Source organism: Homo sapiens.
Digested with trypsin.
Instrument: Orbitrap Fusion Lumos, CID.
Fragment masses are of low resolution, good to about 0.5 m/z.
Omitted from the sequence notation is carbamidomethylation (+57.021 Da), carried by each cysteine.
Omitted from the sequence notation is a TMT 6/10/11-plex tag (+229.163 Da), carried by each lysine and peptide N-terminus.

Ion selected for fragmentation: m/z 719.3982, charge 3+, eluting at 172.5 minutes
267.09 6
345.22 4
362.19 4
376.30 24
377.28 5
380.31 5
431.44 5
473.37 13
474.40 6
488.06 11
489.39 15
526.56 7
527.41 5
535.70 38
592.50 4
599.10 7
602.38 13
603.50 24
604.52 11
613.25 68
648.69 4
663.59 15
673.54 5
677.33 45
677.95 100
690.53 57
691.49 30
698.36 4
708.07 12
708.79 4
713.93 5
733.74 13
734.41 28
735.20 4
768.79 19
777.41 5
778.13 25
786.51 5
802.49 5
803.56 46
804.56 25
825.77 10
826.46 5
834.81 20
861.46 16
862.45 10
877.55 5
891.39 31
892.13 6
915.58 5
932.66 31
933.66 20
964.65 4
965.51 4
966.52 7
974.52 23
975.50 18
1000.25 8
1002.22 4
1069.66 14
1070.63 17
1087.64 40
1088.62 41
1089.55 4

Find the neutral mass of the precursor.
2155.173 Da [(m/z − 1.00728) × 3].

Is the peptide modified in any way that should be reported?
No modifications to list.

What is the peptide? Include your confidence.
DQEMQLIHEISNLK
How sure: 0.99

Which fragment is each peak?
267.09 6 none
345.22 4 b1
362.19 4 none
376.30 24 y1
377.28 5 y1 isotope
380.31 5 none
431.44 5 none
473.37 13 b2
474.40 6 none
488.06 11 none
489.39 15 y2
526.56 7 none
527.41 5 none
535.70 38 y7^2
592.50 4 none
599.10 7 none
602.38 13 b3
603.50 24 y3
604.52 11 y3 isotope
613.25 68 b8^2
648.69 4 y9^2
663.59 15 none
673.54 5 y4-17
677.33 45 b9^2
677.95 100 none
690.53 57 y4
691.49 30 y4 isotope
698.36 4 none
708.07 12 none
708.79 4 none
713.93 5 none
733.74 13 b10^2
734.41 28 none
735.20 4 none
768.79 19 none
777.41 5 b11^2
778.13 25 y11^2
786.51 5 y5-17
802.49 5 none
803.56 46 y5
804.56 25 y5 isotope
825.77 10 none
826.46 5 none
834.81 20 b12^2
861.46 16 b5
862.45 10 b5 isotope
877.55 5 none
891.39 31 b13^2
892.13 6 none
915.58 5 y6-17
932.66 31 y6
933.66 20 y6 isotope
964.65 4 none
965.51 4 none
966.52 7 none
974.52 23 b6
975.50 18 b6 isotope
1000.25 8 none
1002.22 4 none
1069.66 14 y7
1070.63 17 b7-17
1087.64 40 b7
1088.62 41 none
1089.55 4 none

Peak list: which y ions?
y1, y2, y3, y4, y5, y6, y7, y9 and y11.

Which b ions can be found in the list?
b1, b2, b3, b5, b6, b7, b8, b9, b10, b11, b12 and b13.

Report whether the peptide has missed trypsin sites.
No site was missed.